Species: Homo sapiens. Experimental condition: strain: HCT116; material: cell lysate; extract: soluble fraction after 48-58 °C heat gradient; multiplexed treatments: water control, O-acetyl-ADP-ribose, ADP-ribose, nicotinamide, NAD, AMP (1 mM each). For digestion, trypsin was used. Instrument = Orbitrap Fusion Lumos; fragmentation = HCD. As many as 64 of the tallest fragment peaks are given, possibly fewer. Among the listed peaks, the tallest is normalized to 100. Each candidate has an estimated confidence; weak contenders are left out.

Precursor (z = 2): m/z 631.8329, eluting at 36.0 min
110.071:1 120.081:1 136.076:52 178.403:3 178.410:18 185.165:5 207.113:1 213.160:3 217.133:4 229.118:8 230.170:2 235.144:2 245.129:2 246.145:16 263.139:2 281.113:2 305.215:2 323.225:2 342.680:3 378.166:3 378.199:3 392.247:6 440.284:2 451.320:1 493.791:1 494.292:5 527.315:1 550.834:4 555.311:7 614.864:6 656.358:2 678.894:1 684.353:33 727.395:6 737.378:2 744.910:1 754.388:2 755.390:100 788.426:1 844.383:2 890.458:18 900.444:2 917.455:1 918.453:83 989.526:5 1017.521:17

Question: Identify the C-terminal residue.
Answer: Asparagine (N)

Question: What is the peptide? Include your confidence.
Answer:
* (tmtpro)-SYEAYVLN, probability 0.99

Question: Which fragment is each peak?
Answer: 136.076 (imm. Y), 185.165 (int(VL-CO)), 213.160 (int(VL)), 229.118 (y2-NH3), 235.144 (int(YV-CO)), 246.145 (y2), 263.139 (int(YV)), 305.215 (intact tag), 392.247 (b1), 527.315 (a2), 555.311 (b2), 656.358 (a3), 684.353 (b3), 727.395 (a4), 737.378 (b4-H2O), 755.390 (b4), 890.458 (a5), 900.444 (b5-H2O), 918.453 (b5), 989.526 (a6), 1017.521 (b6)